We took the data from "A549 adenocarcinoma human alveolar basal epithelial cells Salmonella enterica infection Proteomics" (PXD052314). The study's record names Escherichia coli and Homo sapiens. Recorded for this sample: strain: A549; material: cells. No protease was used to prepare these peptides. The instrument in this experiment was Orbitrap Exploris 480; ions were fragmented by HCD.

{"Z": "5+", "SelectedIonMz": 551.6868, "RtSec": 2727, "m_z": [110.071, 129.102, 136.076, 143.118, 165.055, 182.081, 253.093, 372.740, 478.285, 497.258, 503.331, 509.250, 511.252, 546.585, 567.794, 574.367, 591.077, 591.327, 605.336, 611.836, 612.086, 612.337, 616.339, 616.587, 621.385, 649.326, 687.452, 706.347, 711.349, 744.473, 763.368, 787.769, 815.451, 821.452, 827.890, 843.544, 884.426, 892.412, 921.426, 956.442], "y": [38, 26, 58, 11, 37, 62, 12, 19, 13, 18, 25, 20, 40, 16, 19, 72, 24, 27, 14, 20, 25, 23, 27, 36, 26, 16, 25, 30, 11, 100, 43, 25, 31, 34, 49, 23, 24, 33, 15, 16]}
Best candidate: GFRHIDSAHLYNNEEQVGLAIRSK, 0.99
Chemical formula: C120H188N38O37; Monoisotopic mass: 2753.3998 Da; Precursor error: -0.8 ppm; Share of listed intensity explained: 55%; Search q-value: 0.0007; Measured neutral mass: 2753.398 Da
Interpreted peaks:
110.071 imm(H)
129.102 y1-H2O
136.076 imm(Y)
372.740 y7(2+)
503.331 y4
509.250 b13(3+)
511.252 b9(2+)
567.794 b10(2+)
574.367 y5
649.326 b11(2+)
687.452 y6
706.347 b12(2+)
744.473 y7
763.368 b13(2+)
827.890 b14(2+)
843.544 y8
892.412 b15(2+)
956.442 b16(2+)